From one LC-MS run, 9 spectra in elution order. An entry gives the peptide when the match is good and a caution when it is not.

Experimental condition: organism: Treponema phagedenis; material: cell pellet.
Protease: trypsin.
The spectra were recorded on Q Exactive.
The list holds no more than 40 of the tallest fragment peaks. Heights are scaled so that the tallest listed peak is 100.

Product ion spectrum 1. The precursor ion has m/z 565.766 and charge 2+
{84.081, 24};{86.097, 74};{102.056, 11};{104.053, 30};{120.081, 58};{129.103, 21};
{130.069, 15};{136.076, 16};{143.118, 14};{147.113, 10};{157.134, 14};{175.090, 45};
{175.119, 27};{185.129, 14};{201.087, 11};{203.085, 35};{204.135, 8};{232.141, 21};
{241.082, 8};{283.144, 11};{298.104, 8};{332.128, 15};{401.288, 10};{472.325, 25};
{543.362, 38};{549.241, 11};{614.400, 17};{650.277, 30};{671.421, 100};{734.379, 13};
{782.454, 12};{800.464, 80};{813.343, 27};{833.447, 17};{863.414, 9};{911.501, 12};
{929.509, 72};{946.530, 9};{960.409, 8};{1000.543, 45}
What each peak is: no assignments
Putative peptide: no peptide assigned
Seems to contain ions of: MAEEGAAALLR (2+, m/z 566.30): 175.119 y1 | 203.085 b2 | 332.128 b3 | 401.288 y3 | 472.325 y4 | 543.362 y5 | 614.400 y6 | 671.421 y7 | 800.464 y8 | 929.509 y9 | 1000.543 y10

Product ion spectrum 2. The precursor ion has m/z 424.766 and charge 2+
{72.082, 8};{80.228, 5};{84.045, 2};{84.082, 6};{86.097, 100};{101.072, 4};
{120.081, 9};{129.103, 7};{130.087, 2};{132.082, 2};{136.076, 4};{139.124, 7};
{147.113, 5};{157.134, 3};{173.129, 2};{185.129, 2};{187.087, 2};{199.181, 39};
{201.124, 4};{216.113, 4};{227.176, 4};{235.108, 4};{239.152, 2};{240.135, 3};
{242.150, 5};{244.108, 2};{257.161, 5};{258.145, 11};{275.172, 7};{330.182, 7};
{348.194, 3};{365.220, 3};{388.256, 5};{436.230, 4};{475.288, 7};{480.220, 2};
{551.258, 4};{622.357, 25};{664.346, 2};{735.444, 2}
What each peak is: 147.113 y1 +K | 275.172 y2 +Q | 388.256 y3 +I | 475.288 y4 +S | 622.357 y5 +F | 735.444 y6 +I | 227.176 b2 +LI | 129.103 y1-H2O | 130.087 y1-NH3 | 257.161 y2-H2O | 258.145 y2-NH3 | 199.181 a2 | 173.129 int SI-CO | 201.124 int SI | 235.108 int FS | 242.150 int IQ | 330.182 int IFS-H2O | 348.194 int IFS | 84.045 Imm-Q-NH3 | 84.082 Imm-K-NH3 | 86.097 Imm-L/I | 101.072 Imm-Q | 120.081 Imm-F
Putative peptide: LIFSIQK (0.98)
Modified residues: none
Calculated monoisotopic mass: 847.5167 Da
Explained intensity: 82%
Cleavages seen: 6 of 6
Order not shown by the fragments: none

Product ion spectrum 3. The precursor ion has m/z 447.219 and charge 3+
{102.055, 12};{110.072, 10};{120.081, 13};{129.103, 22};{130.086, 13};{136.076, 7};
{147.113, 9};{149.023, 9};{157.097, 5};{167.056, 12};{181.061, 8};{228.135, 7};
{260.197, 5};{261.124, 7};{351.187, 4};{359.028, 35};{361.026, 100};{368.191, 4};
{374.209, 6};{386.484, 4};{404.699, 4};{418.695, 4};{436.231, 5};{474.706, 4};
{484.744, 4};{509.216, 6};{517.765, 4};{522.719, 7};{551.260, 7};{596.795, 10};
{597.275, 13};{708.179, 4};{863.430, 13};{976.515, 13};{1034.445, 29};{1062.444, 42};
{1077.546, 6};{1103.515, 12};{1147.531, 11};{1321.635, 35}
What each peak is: no assignments
Putative peptide: unidentified

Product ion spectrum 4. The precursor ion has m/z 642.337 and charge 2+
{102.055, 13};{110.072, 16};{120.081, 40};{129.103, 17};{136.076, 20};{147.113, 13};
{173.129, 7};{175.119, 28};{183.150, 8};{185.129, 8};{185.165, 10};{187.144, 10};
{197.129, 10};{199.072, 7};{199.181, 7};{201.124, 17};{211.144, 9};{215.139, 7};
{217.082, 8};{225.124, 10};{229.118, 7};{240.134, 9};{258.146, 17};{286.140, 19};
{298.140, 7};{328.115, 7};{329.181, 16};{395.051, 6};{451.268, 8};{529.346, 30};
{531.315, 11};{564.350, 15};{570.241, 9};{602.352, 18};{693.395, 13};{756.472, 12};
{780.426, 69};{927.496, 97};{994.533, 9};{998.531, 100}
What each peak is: no assignments
Putative peptide: none found

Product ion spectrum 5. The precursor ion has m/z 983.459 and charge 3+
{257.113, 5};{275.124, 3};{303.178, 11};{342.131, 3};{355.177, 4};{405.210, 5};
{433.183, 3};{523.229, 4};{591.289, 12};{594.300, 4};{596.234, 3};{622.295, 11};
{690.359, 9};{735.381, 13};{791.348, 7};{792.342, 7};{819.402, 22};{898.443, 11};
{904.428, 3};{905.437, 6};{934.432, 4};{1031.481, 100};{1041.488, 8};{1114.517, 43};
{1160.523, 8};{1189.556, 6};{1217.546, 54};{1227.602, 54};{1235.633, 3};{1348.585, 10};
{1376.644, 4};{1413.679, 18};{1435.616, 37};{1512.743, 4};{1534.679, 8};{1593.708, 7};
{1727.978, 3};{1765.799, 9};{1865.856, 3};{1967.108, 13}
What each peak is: no assignments
Putative peptide: unassigned

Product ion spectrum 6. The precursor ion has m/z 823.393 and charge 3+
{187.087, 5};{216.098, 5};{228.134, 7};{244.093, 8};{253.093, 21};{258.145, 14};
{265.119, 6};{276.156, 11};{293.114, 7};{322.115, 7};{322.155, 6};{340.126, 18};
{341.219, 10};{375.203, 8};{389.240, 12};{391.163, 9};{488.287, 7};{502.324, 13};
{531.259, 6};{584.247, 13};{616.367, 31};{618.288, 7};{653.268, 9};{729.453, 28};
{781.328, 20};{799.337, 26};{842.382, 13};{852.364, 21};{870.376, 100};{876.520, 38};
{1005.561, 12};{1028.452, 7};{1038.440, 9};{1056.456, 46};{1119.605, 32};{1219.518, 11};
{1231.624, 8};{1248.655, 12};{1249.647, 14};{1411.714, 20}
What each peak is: no assignments
Putative peptide: not identified

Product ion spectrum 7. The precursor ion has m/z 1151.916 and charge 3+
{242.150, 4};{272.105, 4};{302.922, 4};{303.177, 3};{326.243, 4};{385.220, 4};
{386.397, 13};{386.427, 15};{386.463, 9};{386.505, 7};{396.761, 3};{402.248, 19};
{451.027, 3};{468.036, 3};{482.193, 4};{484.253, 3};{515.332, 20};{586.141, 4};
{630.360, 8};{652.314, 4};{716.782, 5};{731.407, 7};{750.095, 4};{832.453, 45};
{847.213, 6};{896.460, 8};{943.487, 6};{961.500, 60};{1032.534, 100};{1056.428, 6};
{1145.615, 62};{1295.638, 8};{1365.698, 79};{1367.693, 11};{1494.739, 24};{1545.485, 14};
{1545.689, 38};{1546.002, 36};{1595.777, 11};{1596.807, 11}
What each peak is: no assignments
Putative peptide: no confident match

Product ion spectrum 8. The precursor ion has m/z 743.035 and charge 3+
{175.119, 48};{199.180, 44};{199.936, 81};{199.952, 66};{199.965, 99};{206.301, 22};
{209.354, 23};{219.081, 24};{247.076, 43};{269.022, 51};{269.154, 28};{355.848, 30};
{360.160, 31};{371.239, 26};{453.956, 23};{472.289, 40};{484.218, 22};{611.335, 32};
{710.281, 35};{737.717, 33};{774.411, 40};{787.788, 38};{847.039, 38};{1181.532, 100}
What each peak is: no assignments
Putative peptide: none found

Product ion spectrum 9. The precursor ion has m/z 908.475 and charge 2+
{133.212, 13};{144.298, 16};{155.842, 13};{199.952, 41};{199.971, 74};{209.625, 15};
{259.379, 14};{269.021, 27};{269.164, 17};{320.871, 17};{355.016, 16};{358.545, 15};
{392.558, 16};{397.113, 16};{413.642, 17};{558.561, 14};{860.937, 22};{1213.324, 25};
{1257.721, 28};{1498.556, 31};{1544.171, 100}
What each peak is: no assignments
Putative peptide: no confident match